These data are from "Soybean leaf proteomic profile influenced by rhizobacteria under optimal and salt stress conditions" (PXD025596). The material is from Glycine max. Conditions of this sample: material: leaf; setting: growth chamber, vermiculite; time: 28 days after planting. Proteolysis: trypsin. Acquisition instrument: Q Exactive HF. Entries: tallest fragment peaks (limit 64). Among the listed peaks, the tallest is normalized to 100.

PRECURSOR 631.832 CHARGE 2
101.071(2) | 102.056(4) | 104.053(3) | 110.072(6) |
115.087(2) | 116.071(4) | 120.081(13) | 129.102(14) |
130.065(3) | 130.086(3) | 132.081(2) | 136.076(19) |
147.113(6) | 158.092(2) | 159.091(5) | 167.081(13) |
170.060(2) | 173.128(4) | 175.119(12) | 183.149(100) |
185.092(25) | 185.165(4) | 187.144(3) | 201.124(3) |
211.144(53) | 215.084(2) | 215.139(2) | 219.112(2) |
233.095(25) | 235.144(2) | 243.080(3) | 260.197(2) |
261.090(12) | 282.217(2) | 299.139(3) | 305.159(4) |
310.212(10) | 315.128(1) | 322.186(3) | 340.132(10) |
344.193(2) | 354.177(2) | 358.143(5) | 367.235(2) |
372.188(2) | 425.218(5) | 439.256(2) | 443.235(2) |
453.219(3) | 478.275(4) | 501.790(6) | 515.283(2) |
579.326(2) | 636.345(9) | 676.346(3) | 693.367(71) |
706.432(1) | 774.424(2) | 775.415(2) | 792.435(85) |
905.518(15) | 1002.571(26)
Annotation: 102.06 = a1 | 104.05 = Imm-M | 120.08 = Imm-F | 158.09 = y1-NH3 | 175.12 = y1 | 183.15 = int. PI-CO | 211.14 = int. PI | 233.10 = a2 | 243.08 = b2-H2O | 261.09 = b2 | 305.16 = y2-NH3 | 310.21 = int. PIV | 322.19 = y2 | 340.13 = b3-H2O | 358.14 = b3 | 367.24 = int. PIVG | 453.22 = b4-H2O | 478.28 = y4 | 501.79 = y10 2+ | 579.33 = y5 | 636.35 = y6 | 676.35 = y7-NH3 | 693.37 = y7 | 774.42 = y8-H2O | 775.42 = y8-NH3 | 792.44 = y8 | 905.52 = y9 | 1002.57 = y10
Best match: EMPIVGGTGVFR
Confidence: very strong, 99%
PTMs: none | Molecular formula: C56H91N15O16S | Intensity explained: 76% | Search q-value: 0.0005 | Taxon: Glycine max | Precursor neutral mass: 1261.649 Da